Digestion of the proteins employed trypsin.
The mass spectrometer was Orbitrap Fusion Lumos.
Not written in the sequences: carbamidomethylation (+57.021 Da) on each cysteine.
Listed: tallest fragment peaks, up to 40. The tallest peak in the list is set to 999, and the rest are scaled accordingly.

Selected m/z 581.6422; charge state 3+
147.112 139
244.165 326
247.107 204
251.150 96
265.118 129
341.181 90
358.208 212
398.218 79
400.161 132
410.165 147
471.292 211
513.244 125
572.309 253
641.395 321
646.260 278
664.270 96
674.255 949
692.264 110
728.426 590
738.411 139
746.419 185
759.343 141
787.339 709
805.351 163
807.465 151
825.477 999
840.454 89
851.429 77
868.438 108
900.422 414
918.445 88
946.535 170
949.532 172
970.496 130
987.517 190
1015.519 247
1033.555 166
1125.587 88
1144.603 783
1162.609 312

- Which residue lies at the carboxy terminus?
  Lysine, K.

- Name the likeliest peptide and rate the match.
  EYDFHLLPSGIINPK
P(correct): 0.99

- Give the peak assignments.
  147.112: y1; 244.165: y2; 358.208: y3; 471.292: y4; 641.395: y6; 728.426: y7; 825.477: y8; 692.264: b5; 805.351: b6; 918.445: b7; 341.181: y3-NH3; 807.465: y8-H2O; 674.255: b5-H2O; 787.339: b6-H2O; 900.422: b7-H2O; 265.118: a2; 664.270: a5; 251.150: int. HL; 398.218: int. FHL; 400.161: int. DFH; 513.244: int. DFHL

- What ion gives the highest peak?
  The peak at m/z 825.477 comes from y8, that is, the last 8 residues (PSGIINPK), charge 1+.